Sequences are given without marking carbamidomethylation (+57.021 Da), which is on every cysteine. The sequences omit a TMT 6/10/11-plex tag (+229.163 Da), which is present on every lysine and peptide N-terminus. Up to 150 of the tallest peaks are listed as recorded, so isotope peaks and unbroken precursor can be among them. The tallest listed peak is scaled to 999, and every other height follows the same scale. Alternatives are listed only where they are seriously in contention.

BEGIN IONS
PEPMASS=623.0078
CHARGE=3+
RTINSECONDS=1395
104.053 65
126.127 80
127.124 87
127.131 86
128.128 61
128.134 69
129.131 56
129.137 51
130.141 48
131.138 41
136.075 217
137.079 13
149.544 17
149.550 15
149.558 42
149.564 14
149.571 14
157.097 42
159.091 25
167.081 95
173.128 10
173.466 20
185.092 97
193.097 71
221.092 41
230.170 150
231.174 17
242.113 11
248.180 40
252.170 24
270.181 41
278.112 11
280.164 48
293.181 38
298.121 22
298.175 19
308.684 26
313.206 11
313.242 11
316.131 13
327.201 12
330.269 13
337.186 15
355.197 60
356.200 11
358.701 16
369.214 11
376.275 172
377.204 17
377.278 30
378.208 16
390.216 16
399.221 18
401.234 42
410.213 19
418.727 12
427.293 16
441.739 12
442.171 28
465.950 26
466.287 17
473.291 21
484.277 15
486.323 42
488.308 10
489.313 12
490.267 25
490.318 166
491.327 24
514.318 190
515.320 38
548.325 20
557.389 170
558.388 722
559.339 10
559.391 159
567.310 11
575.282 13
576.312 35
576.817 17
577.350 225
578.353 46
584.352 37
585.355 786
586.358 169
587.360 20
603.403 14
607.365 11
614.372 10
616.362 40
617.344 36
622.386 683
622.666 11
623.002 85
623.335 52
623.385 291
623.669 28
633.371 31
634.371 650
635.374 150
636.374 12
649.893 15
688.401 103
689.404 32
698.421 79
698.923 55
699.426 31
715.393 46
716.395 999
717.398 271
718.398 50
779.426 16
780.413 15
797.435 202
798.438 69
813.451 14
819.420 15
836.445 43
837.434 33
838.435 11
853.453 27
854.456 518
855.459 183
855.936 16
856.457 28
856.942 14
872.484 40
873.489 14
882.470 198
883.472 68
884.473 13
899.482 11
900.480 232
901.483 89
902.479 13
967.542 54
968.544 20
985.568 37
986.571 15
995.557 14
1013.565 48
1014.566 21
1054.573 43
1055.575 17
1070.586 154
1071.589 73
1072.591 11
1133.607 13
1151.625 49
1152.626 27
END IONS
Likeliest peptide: GNLAMPSIGYGSNK
Reliability: very strong
Elemental formula: C76[13C]8H137N19[15N]2O24S
Mass error: -3.2 ppm
Intensity explained: 72%
Cleavages seen: 12 of 13
Protein match: 60S ribosomal protein L32-like protein (CTHT_0027000, G0S6V4)
Protein positions: 49-62
Organism: Chaetomium thermophilum
Order not shown by the fragments: G1-N2
Marked peaks: 376.275: y1, 490.318: y2, 577.350: y3, 634.371: y4, 797.435: y5, 399.221: y5^2, 854.456: y6, 967.542: y7, 484.277: y7^2, 1054.573: y8, 1151.625: y9, 576.312: y9^2, 401.234: b2, 514.318: b3, 585.355: b4, 716.395: b5, 813.451: b6, 900.480: b7, 1013.565: b8, 1070.586: b9, 473.291: y2-NH3, 559.339: y3-H2O, 616.362: y4-H2O, 308.684: y4-H2O^2, 779.426: y5-H2O, 780.413: y5-NH3, 390.216: y5-H2O^2, 836.445: y6-H2O, 837.434: y6-NH3, 418.727: y6-H2O^2, 1133.607: y9-H2O, 567.310: y9-H2O^2, 882.470: b7-H2O, 995.557: b8-H2O, 486.323: a3, 688.401: a5, 872.484: a7, 985.568: a8, 157.097: int(PS-CO), 167.081: int(PS-H2O), 185.092: int(PS), 193.097: int(GY-CO), 221.092: int(GY), 278.112: int(GYG), 280.164: int(PSI-H2O), 298.121: int(MPS-H2O), 298.175: int(PSI), 316.131: int(MPS), 355.197: int(PSIG), 575.282: int(PSIGYG), 104.053: imm. M, 136.075: imm. Y, 230.170: tag ion, 126.127: tag reporter, 127.124: tag reporter, 127.131: tag reporter, 128.128: tag reporter, 128.134: tag reporter, 129.131: tag reporter, 129.137: tag reporter, 130.141: tag reporter, 131.138: tag reporter, 137.079: imm. Y+i, 231.174: tag ion+i, 356.200: int(PSIG)+i, 377.278: y1+i, 515.320: b3+i, 576.817: y9^2+i, 578.353: y3+i, 586.358: b4+i, 587.360: b4+2i, 635.374: y4+i, 636.374: y4+2i, 689.404: a5+i, 717.398: b5+i, 718.398: b5+2i, 798.438: y5+i, 838.435: y6-NH3+i, 855.459: y6+i, 856.457: y6+2i, 873.489: a7+i, 883.472: b7-H2O+i, 884.473: b7-H2O+2i, 901.483: b7+i, 902.479: b7+2i, 968.544: y7+i, 986.571: a8+i, 1014.566: b8+i, 1055.575: y8+i, 1071.589: b9+i, 1072.591: b9+2i, 1152.626: y9+i

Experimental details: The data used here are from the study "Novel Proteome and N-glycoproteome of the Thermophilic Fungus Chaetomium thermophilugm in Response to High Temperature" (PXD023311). Sample origin: Thermochaetoides thermophila. Protein cleavage by trypsin. The fragmentation method was HCD, and the measurements were made on Q Exactive Plus.